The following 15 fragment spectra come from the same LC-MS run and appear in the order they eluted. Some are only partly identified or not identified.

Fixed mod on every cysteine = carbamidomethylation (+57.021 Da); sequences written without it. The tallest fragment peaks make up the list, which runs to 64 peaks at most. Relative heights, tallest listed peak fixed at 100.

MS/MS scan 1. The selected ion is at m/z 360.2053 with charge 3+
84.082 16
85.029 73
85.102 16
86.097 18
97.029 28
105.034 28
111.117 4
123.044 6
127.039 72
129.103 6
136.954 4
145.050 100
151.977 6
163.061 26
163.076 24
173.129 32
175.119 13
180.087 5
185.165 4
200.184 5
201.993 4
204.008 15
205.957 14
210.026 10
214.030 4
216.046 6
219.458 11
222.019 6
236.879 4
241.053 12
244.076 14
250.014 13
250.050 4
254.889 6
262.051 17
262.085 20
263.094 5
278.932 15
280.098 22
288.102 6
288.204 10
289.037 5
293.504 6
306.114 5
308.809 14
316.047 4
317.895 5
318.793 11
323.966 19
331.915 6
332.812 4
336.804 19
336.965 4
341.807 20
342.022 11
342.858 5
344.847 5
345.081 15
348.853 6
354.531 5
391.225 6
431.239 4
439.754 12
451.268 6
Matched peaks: 84.08 -> K-NH3 immonium, 86.10 -> L/I immonium, 129.10 -> b2^2, 175.12 -> y1, 288.20 -> y2, 354.53 -> precursor-NH3^3, 451.27 -> y3
Best match: KKNEQYLR
Est. probability: 40%

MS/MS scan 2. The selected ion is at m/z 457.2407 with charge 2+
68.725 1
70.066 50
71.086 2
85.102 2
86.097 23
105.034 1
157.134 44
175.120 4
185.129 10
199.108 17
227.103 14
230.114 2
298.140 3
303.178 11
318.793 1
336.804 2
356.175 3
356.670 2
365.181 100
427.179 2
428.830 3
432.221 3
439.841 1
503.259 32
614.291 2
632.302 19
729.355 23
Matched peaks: 70.07 -> P immonium, 86.10 -> L/I immonium, 157.13 -> a2, 175.12 -> y1, 185.13 -> b2, 199.11 -> internal-PE-CO, 227.10 -> internal-PE, 298.14 -> internal-PEA, 303.18 -> y2, 356.18 -> y6-H2O^2, 356.67 -> y6-NH3^2, 365.18 -> y6^2, 432.22 -> y3, 503.26 -> y4, 614.29 -> y5-H2O, 632.30 -> y5, 729.36 -> y6
Best match: ALPEAEQR
Est. probability: 99%
PTMs: none
Intensity explained: 95%
Bond coverage: 6 of 7

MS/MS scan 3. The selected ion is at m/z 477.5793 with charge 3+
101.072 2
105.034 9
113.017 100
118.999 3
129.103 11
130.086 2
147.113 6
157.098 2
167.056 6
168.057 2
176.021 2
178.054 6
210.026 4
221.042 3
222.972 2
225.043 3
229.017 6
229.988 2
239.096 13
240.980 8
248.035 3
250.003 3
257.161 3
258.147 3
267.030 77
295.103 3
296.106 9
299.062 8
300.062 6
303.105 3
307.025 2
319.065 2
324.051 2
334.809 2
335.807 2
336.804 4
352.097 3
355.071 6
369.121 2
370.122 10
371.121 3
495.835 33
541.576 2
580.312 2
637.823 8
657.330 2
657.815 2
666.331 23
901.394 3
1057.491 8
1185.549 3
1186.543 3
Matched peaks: 101.07 -> Q immonium, 129.10 -> a2, 130.09 -> y1-NH3, 147.11 -> y1, 157.10 -> b2, 257.16 -> y2-H2O, 258.15 -> y2-NH3, 580.31 -> y10^2, 637.82 -> y11^2, 657.33 -> y12-H2O^2, 657.82 -> y12-NH3^2, 666.33 -> y12^2, 1057.49 -> b10
Best match: VGDTLERNDGVQK
Est. probability: 90%
PTMs: none
Intensity explained: 17%
Bond coverage: 5 of 12

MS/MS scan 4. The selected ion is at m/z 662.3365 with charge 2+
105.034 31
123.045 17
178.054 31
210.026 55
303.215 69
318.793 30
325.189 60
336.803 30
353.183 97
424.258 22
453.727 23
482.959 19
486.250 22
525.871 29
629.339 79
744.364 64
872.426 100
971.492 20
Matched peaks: 303.22 -> y2, 325.19 -> a4, 353.18 -> b4, 486.25 -> y9^2, 629.34 -> y6, 744.36 -> y7, 872.43 -> y8, 971.49 -> y9
Best match: [Gln->pyro-Glu]-QGALVQDGGPDKR
Est. probability: 90%
PTMs: cyclisation to pyroglutamate on the N-terminus
Intensity explained: 64%
Bond coverage: 5 of 12

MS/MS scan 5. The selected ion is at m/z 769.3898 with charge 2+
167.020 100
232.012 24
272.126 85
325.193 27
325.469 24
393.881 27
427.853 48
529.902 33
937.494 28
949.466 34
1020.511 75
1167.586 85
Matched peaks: 272.13 -> b3, 949.47 -> y8, 1020.51 -> y9, 1167.59 -> y10
Best match: EAAVFAEQTQMKGK
Est. probability: 90%
PTMs: none
Intensity explained: 47%
Bond coverage: 4 of 13

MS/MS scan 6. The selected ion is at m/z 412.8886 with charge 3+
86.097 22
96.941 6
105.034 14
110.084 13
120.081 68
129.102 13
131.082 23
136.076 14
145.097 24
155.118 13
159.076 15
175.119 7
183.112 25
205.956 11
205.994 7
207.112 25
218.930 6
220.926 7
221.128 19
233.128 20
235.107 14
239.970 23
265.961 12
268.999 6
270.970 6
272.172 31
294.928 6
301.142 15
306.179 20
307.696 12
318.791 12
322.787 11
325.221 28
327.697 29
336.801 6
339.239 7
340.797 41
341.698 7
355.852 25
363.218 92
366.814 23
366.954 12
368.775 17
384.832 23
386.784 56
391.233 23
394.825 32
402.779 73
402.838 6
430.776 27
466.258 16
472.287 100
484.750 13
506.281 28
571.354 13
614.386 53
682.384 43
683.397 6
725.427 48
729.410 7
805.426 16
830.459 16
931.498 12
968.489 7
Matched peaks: 86.10 -> L/I immonium, 120.08 -> F immonium, 129.10 -> y1-H2O, 131.08 -> a2, 159.08 -> b2, 307.70 -> y5^2, 466.26 -> y8^2, 614.39 -> y5, 729.41 -> y6, 830.46 -> y7, 931.50 -> y8
Best match: ASFTTDPLKEK
Est. probability: 99%
PTMs: none
Intensity explained: 18%
Bond coverage: 5 of 10

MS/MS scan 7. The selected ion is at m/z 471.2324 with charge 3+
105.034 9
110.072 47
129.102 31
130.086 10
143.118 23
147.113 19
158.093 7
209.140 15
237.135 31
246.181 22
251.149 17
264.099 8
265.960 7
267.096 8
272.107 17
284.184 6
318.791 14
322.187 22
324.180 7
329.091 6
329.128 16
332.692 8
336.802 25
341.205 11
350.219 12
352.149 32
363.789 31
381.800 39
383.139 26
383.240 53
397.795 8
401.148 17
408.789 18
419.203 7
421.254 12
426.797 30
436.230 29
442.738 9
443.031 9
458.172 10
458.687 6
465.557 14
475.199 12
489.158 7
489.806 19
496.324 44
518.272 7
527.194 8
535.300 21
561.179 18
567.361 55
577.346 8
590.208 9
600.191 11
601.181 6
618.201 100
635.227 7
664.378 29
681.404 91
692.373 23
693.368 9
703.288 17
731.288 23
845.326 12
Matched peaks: 110.07 -> H immonium, 129.10 -> y1-H2O, 130.09 -> y1-NH3, 147.11 -> y1, 246.18 -> y2, 251.15 -> b2, 383.24 -> y3, 465.56 -> precursor-NH3^3
Best match: IHM[Oxidation]DQQPYHVK
Est. probability: 55%

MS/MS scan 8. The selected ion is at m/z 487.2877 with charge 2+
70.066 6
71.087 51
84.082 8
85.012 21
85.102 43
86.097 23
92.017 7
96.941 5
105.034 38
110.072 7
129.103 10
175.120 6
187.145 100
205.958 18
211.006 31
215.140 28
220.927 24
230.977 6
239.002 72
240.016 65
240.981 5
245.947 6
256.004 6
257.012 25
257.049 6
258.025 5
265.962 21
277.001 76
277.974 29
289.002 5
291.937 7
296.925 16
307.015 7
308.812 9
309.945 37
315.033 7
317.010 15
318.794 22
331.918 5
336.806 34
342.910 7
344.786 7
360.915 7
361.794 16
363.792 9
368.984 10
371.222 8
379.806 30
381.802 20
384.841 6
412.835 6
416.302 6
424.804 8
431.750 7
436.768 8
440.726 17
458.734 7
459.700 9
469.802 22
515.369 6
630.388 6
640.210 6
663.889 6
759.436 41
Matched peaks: 84.08 -> K-NH3 immonium, 86.10 -> L/I immonium, 175.12 -> y1, 187.15 -> a2, 215.14 -> b2, 371.22 -> y6-H2O^2, 416.30 -> y3, 436.77 -> y7^2, 515.37 -> y4, 630.39 -> y5, 759.44 -> y6
Best match: TLEDVLKR
Est. probability: 99%
PTMs: none
Intensity explained: 20%
Bond coverage: 6 of 7

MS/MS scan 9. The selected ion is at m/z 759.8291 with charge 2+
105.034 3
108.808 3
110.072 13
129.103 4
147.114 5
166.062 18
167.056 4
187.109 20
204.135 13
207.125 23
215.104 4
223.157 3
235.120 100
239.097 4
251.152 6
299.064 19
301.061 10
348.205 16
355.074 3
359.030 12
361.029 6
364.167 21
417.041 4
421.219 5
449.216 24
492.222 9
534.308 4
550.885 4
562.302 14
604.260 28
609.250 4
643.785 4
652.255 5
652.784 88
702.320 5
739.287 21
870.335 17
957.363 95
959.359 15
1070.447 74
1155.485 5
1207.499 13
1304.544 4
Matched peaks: 110.07 -> H immonium, 129.10 -> y1-H2O, 147.11 -> y1, 187.11 -> a2, 204.14 -> y2, 207.13 -> internal-PH-CO, 215.10 -> b2, 223.16 -> internal-HI-CO, 235.12 -> internal-PH, 251.15 -> internal-HI, 348.21 -> internal-PHI, 364.17 -> y3, 421.22 -> a4, 449.22 -> b4, 492.22 -> y5, 534.31 -> a5, 562.30 -> b5, 604.26 -> y11^2, 643.79 -> y12-H2O^2, 652.26 -> y6, 652.78 -> y12^2, 702.32 -> y13^2, 739.29 -> y7, 870.34 -> y8, 957.36 -> y9, 1070.45 -> y10, 1155.49 -> b11, 1207.50 -> y11, 1304.54 -> y12
Best match: DVPHISMSCGACGK
Est. probability: 99%
PTMs: only the fixed ones
Intensity explained: 86%
Bond coverage: 12 of 13

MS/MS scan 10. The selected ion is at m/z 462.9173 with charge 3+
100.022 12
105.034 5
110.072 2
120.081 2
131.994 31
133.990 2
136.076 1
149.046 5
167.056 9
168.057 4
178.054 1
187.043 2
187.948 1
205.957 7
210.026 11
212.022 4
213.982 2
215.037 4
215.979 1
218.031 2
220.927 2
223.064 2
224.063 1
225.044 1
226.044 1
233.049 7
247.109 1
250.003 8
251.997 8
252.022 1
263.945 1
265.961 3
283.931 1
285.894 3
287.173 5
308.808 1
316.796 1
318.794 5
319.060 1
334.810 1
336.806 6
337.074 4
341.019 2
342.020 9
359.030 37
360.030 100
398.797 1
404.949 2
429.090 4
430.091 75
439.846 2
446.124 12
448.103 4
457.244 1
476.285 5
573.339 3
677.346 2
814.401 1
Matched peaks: 110.07 -> H immonium, 120.08 -> F immonium, 136.08 -> Y immonium, 247.11 -> a2, 287.17 -> y5^2, 457.24 -> precursor-NH3^3, 476.29 -> y4, 573.34 -> y5, 677.35 -> b5, 814.40 -> b6
Best match: [Gln->pyro-Glu]-QYFVRHPTLSR
Est. probability: 65%

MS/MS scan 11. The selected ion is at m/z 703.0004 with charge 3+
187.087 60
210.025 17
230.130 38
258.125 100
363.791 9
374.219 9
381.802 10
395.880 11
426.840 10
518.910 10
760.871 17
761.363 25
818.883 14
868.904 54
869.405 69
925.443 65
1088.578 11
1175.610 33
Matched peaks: 230.13 -> a2, 258.13 -> b2, 374.22 -> y3, 760.87 -> y14^2, 868.90 -> y16^2, 869.41 -> y16^2 iso1, 925.44 -> y17^2, 1088.58 -> y10, 1175.61 -> y11
Best match: AWITDCGQSSGAKLEEAQR
Est. probability: 90%
PTMs: only the fixed ones
Intensity explained: 70%
Bond coverage: 6 of 18

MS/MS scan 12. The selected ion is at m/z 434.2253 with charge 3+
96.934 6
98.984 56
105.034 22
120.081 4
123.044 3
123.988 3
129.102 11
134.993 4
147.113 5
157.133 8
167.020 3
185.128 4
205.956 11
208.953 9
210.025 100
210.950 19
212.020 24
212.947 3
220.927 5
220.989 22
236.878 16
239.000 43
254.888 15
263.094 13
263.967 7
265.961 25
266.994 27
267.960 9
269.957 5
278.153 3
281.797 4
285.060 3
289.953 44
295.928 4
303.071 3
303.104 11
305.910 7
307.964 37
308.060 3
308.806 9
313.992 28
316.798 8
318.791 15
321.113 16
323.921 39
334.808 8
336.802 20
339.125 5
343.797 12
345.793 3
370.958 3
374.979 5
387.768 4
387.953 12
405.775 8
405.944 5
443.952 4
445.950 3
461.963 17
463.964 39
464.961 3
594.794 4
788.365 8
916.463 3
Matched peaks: 120.08 -> F immonium, 129.10 -> y1-H2O, 147.11 -> y1, 157.13 -> a2, 185.13 -> b2, 278.15 -> y2, 788.37 -> y6, 916.46 -> y7
Best match: LAAEKEFSFMK
Est. probability: 60%

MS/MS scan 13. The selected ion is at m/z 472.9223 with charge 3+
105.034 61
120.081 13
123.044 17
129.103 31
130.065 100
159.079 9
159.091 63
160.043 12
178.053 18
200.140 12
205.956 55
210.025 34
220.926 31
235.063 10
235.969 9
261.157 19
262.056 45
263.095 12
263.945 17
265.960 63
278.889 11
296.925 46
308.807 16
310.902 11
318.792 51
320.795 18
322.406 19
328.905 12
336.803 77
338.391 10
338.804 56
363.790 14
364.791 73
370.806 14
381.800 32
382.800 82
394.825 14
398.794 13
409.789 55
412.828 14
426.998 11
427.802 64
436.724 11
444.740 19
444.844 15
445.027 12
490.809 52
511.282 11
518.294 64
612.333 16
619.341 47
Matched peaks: 129.10 -> y1-H2O, 159.09 -> W immonium, 261.16 -> y3, 444.74 -> y9-H2O^2, 511.28 -> b5, 518.29 -> y6, 612.33 -> b6, 619.34 -> y7
Best match: KDPLGTWTGSLGGK
Est. probability: 90%
PTMs: none
Intensity explained: 17%
Bond coverage: 5 of 13

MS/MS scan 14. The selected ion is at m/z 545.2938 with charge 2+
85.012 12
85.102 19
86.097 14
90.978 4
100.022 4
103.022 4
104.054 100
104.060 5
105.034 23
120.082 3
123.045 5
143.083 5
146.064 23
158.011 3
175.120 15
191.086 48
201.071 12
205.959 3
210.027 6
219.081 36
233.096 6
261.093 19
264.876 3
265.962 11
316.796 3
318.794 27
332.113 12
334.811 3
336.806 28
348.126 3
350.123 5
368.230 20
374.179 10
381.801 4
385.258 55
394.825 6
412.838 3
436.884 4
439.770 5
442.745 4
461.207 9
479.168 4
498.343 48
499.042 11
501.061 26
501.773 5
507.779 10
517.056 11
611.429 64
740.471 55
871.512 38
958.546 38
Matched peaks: 86.10 -> L/I immonium, 104.05 -> M immonium, 175.12 -> y1, 191.09 -> a2, 201.07 -> b2-H2O, 219.08 -> b2, 233.10 -> internal-ME-CO, 261.09 -> internal-ME, 332.11 -> b3-H2O, 348.13 -> internal-SME, 350.12 -> b3, 368.23 -> y3-NH3, 374.18 -> internal-MEL, 385.26 -> y3, 461.21 -> internal-SMEL, 479.17 -> b4, 498.34 -> y4, 611.43 -> y5, 740.47 -> y6, 871.51 -> y7, 958.55 -> y8
Best match: MSMELLPLR
Est. probability: 99%
PTMs: none
Intensity explained: 68%
Bond coverage: 7 of 8

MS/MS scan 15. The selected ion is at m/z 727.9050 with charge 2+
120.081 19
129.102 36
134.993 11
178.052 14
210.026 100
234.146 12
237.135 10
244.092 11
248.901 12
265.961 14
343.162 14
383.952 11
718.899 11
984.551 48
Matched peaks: 120.08 -> F immonium, 129.10 -> y1-H2O, 234.15 -> y2, 244.09 -> b2, 343.16 -> b3, 718.90 -> precursor-H2O^2, 984.55 -> y8
Best match: QDVKPLVFFFSK
Est. probability: 90%
PTMs: none
Intensity explained: 47%
Bond coverage: 4 of 11

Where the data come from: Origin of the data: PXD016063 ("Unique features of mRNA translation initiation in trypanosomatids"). Species listed for the study: Leishmania tarentolae and Trypanosoma cruzi strain CL Brener. Proteins precipitated with ammonium acetate in methanol, trypsin digested, analysed by nanoLC-MS/MS on a Q Exactive Plus with EASY-nLC 1000. The digestion used trypsin.